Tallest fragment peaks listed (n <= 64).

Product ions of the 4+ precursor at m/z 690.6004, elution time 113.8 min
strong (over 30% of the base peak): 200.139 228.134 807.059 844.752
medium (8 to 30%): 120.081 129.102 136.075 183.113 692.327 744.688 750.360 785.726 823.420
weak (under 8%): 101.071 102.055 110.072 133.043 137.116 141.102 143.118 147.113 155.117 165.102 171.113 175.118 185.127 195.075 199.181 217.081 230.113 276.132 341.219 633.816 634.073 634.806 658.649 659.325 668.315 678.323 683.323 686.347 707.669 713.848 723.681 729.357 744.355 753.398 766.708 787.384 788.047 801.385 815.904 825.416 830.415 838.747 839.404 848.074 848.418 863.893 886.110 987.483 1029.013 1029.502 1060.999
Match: NIIGLQM(+15.99)GTNKFASQQGMTAYGTRR (prob. 90%)
Formula: C116H191N37O37S2
Theoretical neutral mass: 2758.3643 Da
Precursor error: +3.0 ppm
Matched intensity: 64%
Cleavages seen: 11 of 24
Source protein: Calponin-1 (CNN1, P51911)
Protein positions: 162-186
Organism: Homo sapiens
Peak labels:
mz,ion
175.118,y1
634.806,y11^2
678.323,y12^2
713.848,y13^2
787.384,y14^2
987.483,y18^2
658.649,y18^3
1060.999,y19^2
707.669,y19^3
750.360,y20^3
788.047,y21^3
807.059,y22^3
844.752,y23^3
633.816,y23^4
228.134,b2
341.219,b3
825.416,b8-H2O
200.139,a2
686.347,precursor-NH3^4
143.118,internal IG-CO
171.113,internal IG
101.071,imm Q
120.081,imm F
136.075,imm Y

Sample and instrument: The sample material stems from Homo sapiens. Sample details: material: prostate tissue (FFPE radical prostatectomy); extract: whole cell protein extract, SAX fractionated; method: Super-SILAC spike-in reference, Q Exactive. The protein sample was treated with trypsin for digestion. The experiment used HCD for fragmentation.